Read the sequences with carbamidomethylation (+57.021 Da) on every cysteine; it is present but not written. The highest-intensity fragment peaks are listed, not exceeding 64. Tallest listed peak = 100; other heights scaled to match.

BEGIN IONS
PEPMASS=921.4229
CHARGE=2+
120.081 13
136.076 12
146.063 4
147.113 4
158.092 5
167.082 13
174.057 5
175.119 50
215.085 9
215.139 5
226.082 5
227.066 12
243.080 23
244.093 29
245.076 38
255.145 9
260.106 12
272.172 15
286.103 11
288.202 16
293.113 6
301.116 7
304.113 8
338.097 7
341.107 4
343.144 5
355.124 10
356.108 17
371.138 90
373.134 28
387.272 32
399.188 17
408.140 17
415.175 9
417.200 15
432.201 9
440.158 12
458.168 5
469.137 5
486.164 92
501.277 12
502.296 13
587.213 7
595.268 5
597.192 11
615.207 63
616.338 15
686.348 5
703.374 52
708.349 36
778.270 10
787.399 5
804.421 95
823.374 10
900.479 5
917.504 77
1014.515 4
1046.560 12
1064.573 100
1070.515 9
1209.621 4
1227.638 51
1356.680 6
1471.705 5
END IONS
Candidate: (-17.03)-QMQDEYFLTSNDVIR
Reliability: 0.99
Modified residues: cyclisation to pyroglutamate on the N-terminus | Formula: C80H120N20O28S | Share of listed intensity explained: 81% | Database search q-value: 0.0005 | Measured neutral mass: 1840.831 Da
Assigned peaks:
- 120.08: imm(F)
- 136.08: imm(Y)
- 158.09: y1-NH3
- 175.12: y1
- 215.09: a2
- 215.14: int. LT
- 227.07: int. DE-H2O
- 243.08: b2
- 244.09: int. QD
- 245.08: int. DE
- 260.11: int. MQ
- 288.20: y2
- 293.11: int. EY
- 343.14: a3
- 355.12: int. QDE-H2O
- 371.14: b3
- 373.13: int. QDE
- 387.27: y3
- 408.14: int. DEY
- 458.17: a4
- 469.14: b4-NH3
- 486.16: b4
- 502.30: y4
- 587.21: a5
- 597.19: b5-H2O
- 615.21: b5
- 616.34: y5
- 686.35: y6-NH3
- 703.37: y6
- 778.27: b6
- 787.40: y7-NH3
- 804.42: y7
- 900.48: y8-NH3
- 917.50: y8
- 1046.56: y9-H2O
- 1064.57: y9
- 1209.62: y10-H2O
- 1227.64: y10
- 1356.68: y11
- 1471.71: y12

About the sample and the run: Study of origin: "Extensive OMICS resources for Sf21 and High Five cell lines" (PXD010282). The study covers Spodoptera frugiperda and Trichoplusia ni. Experimental condition: strain: Sf21; material: cells; extract: tryptic peptides, high pH reversed-phase prefractionated; method: MaxQuant Andromeda peak list, HCD FTMS. Cleavage enzyme: trypsin. Multiply charged fragments may be listed at their singly charged m/z, since the data were charge-deconvoluted.